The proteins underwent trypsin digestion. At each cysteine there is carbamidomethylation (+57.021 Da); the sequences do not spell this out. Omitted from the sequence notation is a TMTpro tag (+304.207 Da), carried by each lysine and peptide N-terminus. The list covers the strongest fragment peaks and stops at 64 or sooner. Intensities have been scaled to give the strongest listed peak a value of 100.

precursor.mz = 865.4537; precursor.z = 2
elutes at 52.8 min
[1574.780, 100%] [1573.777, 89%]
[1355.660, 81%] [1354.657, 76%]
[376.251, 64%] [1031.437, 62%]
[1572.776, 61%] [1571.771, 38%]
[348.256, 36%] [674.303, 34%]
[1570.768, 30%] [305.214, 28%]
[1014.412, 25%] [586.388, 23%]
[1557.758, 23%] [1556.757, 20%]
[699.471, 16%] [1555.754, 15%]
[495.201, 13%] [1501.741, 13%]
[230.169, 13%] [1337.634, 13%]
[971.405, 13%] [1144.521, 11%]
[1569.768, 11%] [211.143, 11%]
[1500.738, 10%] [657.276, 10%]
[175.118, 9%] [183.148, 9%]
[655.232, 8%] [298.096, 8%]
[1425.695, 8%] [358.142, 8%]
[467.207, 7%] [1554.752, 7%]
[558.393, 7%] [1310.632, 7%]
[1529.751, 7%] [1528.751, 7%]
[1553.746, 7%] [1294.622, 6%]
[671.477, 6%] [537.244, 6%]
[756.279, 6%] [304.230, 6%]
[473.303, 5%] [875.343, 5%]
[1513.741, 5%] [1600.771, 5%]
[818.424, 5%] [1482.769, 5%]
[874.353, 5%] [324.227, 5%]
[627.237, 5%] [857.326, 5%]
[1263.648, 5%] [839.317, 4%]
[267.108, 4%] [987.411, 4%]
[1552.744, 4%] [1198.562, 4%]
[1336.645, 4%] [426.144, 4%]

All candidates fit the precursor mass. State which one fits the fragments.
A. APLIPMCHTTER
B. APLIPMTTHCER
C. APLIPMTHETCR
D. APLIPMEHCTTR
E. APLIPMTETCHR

Which one? D, APLIPMEHCTTR.

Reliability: 99%
Peak identities: 175.118 -> y1 | 305.214 -> intact tag | 324.227 -> internal-PLI | 348.256 -> a1 | 358.142 -> internal-PME | 376.251 -> b1 | 473.303 -> b2 | 495.201 -> internal-PMEH | 537.244 -> y4 | 558.393 -> a3 | 586.388 -> b3 | 655.232 -> internal-PMEHC | 657.276 -> y5-NH3 | 671.477 -> a4 | 674.303 -> y5 | 699.471 -> b4 | 756.279 -> internal-PMEHCT | 1014.412 -> y8-NH3 | 1031.437 -> y8 | 1144.521 -> y9 | 1336.645 -> y11-H2O | 1337.634 -> y11-NH3 | 1354.657 -> y11 | 1355.660 -> y11 iso1